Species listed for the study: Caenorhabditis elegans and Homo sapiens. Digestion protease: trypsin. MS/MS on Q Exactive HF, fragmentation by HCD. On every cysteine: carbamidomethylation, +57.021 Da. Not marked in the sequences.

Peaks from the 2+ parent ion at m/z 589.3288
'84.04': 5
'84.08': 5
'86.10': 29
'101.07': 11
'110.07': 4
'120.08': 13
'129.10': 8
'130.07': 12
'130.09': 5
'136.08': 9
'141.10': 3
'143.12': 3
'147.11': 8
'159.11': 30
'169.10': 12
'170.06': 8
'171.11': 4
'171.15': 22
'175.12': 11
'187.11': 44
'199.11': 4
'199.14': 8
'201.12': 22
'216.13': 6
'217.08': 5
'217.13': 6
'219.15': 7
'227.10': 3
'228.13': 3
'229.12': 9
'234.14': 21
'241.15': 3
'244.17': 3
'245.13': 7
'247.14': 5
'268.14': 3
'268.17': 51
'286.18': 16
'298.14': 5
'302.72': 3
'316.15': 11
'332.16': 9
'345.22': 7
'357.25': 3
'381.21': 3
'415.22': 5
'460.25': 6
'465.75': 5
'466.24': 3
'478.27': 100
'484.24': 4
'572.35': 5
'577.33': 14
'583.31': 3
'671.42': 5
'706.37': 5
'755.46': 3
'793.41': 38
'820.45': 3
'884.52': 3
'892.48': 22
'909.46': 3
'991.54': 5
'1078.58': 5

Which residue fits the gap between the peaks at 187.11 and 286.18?
The interval measures 99.07 and matches valine (V), residue mass 99.07.

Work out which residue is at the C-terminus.
Residue: lysine (K).

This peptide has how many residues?
Peptide length = 11 residues.

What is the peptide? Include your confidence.
VSVVSEVPFSK
ID confidence: secure, 99%

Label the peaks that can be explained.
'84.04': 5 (E-H2O immonium)
'84.08': 5 (K-NH3 immonium)
'86.10': 29 (?)
'101.07': 11 (?)
'110.07': 4 (?)
'120.08': 13 (F immonium)
'129.10': 8 (y1-H2O)
'130.07': 12 (?)
'130.09': 5 (y1-NH3)
'136.08': 9 (?)
'141.10': 3 (?)
'143.12': 3 (?)
'147.11': 8 (y1)
'159.11': 30 (a2)
'169.10': 12 (b2-H2O)
'170.06': 8 (?)
'171.11': 4 (?)
'171.15': 22 (int VV-CO)
'175.12': 11 (?)
'187.11': 44 (b2)
'199.11': 4 (?)
'199.14': 8 (int VV)
'201.12': 22 (int EV-CO)
'216.13': 6 (y2-H2O)
'217.08': 5 (int SE)
'217.13': 6 (int PF-CO)
'219.15': 7 (?)
'227.10': 3 (?)
'228.13': 3 (?)
'229.12': 9 (int EV)
'234.14': 21 (y2)
'241.15': 3 (?)
'244.17': 3 (?)
'245.13': 7 (int PF)
'247.14': 5 (?)
'268.14': 3 (?)
'268.17': 51 (b3-H2O)
'286.18': 16 (b3)
'298.14': 5 (int VSE-H2O)
'302.72': 3 (?)
'316.15': 11 (int VSE)
'332.16': 9 (int PFS)
'345.22': 7 (?)
'357.25': 3 (?)
'381.21': 3 (y3)
'415.22': 5 (int VVSE)
'460.25': 6 (y4-H2O)
'465.75': 5 (?)
'466.24': 3 (?)
'478.27': 100 (y4)
'484.24': 4 (?)
'572.35': 5 (?)
'577.33': 14 (y5)
'583.31': 3 (b6-H2O)
'671.42': 5 (?)
'706.37': 5 (y6)
'755.46': 3 (?)
'793.41': 38 (y7)
'820.45': 3 (?)
'884.52': 3 (?)
'892.48': 22 (y8)
'909.46': 3 (?)
'991.54': 5 (y9)
'1078.58': 5 (y10)

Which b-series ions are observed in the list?
b2 and b3.